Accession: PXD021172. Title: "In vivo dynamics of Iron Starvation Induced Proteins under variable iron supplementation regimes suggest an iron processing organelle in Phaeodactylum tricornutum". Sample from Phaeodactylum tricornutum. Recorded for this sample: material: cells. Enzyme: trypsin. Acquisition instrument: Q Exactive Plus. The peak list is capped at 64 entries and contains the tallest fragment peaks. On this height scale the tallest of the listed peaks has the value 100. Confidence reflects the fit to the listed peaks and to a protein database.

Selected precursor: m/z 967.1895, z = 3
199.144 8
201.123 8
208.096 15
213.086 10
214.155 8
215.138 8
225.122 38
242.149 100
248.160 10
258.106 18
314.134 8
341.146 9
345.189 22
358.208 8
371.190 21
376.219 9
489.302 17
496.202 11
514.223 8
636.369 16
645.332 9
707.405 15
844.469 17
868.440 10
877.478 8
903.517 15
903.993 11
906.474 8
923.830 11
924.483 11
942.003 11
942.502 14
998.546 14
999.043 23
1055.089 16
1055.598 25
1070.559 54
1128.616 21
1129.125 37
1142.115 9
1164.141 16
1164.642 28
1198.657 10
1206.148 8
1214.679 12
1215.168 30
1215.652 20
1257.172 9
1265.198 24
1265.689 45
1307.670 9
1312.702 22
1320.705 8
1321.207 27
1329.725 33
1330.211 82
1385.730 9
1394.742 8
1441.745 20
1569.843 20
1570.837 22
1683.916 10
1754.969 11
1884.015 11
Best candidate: LQETTAFLLEALKENKPEHAFLQTK [99%]
Mods: none | Molecular formula: C132H211N33O40 | Calculated mass: 2898.5491 Da | Precursor error: -0.8 ppm | Bond coverage: 20 of 24 | Species: Phaeodactylum tricornutum | Residues whose order the peaks leave open: L1-Q2, A11-L12, P17-E18, T24-K25
Labelled peaks: 242.149 b2, 1070.559 y9, 225.122 b2-NH3, 1129.125 y19++ 13C, 1329.725 y23++, 1164.642 y20++ 13C, 1321.207 y23-NH3++, 1055.598 y18++ 13C, 1265.198 y22++, 999.043 y17++ 13C, 1570.837 b14-NH3, 1312.702 y11, 1128.616 y19++, 371.190 b3, 1569.843 y13, 1441.745 y12, 258.106 int QE, 489.302 y4, 844.469 y7, 1164.141 y20++, 636.369 y5, 1055.089 y18++, 707.405 y6, 998.546 y17++, 942.502 y16++ 13C, 1214.679 y21++, 942.003 y16++, 1198.657 y10, 1683.916 b15-H2O, 248.160 y2, 376.219 y3, 1206.148 b21++, 358.208 y3-H2O, 877.478 y15++, 1320.705 y23-H2O++, 214.155 a2